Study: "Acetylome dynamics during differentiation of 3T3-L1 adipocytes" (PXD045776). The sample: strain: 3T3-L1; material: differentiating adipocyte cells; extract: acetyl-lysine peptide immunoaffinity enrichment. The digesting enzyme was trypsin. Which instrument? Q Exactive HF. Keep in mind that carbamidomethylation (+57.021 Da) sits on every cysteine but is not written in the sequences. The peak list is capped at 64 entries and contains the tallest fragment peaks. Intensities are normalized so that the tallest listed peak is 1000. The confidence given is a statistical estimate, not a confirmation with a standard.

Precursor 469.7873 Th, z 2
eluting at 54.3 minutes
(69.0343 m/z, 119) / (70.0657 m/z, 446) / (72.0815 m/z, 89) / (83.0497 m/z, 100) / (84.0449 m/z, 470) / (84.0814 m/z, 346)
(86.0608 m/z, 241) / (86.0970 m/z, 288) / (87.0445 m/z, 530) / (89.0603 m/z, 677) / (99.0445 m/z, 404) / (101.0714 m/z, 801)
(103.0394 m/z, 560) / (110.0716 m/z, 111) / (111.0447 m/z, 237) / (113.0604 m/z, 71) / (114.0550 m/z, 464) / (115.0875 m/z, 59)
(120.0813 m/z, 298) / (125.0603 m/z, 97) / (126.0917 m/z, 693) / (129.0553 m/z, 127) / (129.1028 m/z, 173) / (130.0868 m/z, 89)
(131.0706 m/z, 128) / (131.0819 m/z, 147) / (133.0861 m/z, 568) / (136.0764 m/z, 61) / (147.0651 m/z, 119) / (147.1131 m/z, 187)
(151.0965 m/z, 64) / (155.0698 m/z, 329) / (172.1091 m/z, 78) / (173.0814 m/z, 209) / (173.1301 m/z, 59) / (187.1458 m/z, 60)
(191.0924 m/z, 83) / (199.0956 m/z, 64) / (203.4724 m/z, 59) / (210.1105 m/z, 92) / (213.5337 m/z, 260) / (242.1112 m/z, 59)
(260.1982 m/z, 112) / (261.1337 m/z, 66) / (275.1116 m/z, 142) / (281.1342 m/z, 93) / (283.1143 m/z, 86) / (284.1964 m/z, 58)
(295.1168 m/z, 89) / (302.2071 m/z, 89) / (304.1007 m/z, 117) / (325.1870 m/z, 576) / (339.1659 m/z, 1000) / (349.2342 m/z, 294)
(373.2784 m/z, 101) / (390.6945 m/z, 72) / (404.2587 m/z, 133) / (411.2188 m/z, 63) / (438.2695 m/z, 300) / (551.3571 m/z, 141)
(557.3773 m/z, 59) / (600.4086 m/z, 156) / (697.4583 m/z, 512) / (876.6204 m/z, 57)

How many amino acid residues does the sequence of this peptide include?
Peptide length = 8 residues.

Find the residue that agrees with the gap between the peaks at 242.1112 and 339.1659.
A residue mass of 97.0528, that of proline (P), matches the observed gap of 97.0547.

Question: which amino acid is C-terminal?
Lysine, K.

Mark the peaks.
147.1131 (y1); 260.1982 (y2); 373.2784 (y3); 600.4086 (y5); 697.4583 (y6); 349.2342 (y6(2+)); 114.0550 (b1); 242.1112 (b2); 339.1659 (b3); 129.1028 (y1-H2O); 130.0868 (y1-NH3); 86.0608 (a1); 325.1870 (int PGK[+42.0106]); 438.2695 (int PGK[+42.0106]I); 551.3571 (int PGK[+42.0106]IL); 70.0657 (imm(P)); 84.0449 (imm(Q-NH3)); 84.0814 (imm(K-NH3)); 86.0970 (imm(L/I)); 101.0714 (imm(Q)); 126.0917 (imm(K(ac)-NH3))

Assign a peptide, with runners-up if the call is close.
[+42.0106]-AQPGK[+42.0106]ILK - 99%

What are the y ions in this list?
y1, y2, y3, y5 and y6.

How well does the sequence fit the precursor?
The theoretical m/z is 469.7871, which gives an error of +0.4 ppm.